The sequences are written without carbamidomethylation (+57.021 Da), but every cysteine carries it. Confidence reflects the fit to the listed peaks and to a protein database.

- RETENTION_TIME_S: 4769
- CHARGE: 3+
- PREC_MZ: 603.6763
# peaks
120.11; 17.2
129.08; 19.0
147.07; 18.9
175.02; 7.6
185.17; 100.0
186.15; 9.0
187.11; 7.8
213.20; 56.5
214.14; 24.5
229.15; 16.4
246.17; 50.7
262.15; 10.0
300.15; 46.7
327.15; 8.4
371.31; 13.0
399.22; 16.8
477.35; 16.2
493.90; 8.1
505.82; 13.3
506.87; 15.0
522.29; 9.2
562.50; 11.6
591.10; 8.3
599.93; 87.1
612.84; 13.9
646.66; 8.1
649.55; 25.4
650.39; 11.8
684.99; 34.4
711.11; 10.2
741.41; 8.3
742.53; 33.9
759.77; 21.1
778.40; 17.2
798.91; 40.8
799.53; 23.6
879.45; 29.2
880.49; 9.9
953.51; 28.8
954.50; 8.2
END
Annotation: 147.07 (y1 +K) | 246.17 (y2 +V) | 493.90 (y9++) | 599.93 (y11++ +PD) | 649.55 (y12++ +V) | 684.99 (y13++ +A) | 742.53 (y14++ +D) | 798.91 (y15++ +L) | 213.20 (b2 +LV) | 129.08 (y1-H2O) | 229.15 (y2-NH3) | 185.17 (a2)
ID: LVLDAVPDADRLAVDVK
Probability: 99%
Modified residues: none | Chemical formula: C80H137N21O26 | Monoisotopic mass: 1808.0044 Da | Share of listed intensity explained: 54% | Backbone bonds with an ion: 8 of 16 | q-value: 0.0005 | Measured neutral mass: 1808.007 Da | Residues the ladder does not order: L1-V2, P7-D8, A9-D15

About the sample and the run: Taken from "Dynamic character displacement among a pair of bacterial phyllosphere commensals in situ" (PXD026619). The study covers Rhizobium sp. Leaf68 and Sphingomonas sp. Leaf257. The peptides come from proteins digested with trypsin. These are HCD spectra acquired on Orbitrap Fusion. The fragment scans are low resolution (about ±0.5 m/z).